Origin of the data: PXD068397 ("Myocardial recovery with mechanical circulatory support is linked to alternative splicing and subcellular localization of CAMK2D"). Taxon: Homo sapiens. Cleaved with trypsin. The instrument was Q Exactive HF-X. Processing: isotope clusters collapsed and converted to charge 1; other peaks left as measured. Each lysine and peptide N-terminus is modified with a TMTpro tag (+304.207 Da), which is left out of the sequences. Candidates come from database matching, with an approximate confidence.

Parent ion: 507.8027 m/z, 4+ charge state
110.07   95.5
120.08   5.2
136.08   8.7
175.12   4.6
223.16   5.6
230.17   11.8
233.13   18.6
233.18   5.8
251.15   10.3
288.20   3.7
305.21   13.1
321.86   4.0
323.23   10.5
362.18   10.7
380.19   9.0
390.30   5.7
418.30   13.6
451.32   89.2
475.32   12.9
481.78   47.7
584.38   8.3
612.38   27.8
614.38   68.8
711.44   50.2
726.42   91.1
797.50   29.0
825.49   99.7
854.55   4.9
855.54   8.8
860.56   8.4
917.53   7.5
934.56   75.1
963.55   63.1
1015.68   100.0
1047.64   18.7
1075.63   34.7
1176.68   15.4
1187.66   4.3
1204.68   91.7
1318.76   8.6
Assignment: IGHNVHLELPYK
Reliability: confident, 99%
Modified residues: only the fixed ones | Molecular formula: C82[13C]14H152N20[15N]4O23 | Calculated monoisotopic mass: 2027.1813 Da | Precursor error: +0.2 ppm | Intensity explained: 71% | Protein: Titin (TTN, Q8WZ42) | Location: 28504-28515 | Taxon: Homo sapiens
Assignments:
y1 451.32
y2 614.38
y3 711.44
b1 418.30
b2 475.32
b3 612.38
b4 726.42
b5 825.49
b6(2+) 481.78
b7 1075.63
b8 1204.68
a1 390.30
a3 584.38
a5 797.50
a7 1047.64
a8 1176.68
int. HL-CO 223.16
int. HL 251.15
int. HLE-H2O 362.18
int. HLE 380.19
immonium H 110.07
immonium Y 136.08
whole tag 305.21